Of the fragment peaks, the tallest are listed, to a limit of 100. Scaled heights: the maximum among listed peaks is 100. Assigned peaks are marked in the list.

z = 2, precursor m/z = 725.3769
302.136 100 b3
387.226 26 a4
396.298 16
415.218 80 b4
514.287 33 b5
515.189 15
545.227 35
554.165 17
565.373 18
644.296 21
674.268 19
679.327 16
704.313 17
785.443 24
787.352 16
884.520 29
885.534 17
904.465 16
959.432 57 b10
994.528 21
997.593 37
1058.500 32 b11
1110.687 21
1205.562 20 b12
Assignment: SDVIVTDGGDVFLL
Estimated probability: 90%
Modified residues: none
Molecular formula: C65H104N14O23
Precursor mass error: -0.4 ppm
Bonds covered: 6 of 13
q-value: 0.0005
Taxon: Myxococcus xanthus
Neutral mass: 1448.739 Da
Termini: one end was not made by the enzyme

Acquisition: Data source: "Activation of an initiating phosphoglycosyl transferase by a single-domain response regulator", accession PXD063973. The specimen is from Myxococcus xanthus DK 1622. The sample: strain: DK1622 background; material: cells. Digestion was done with trypsin. MS2 spectra: HCD, acquired on Orbitrap Exploris 480.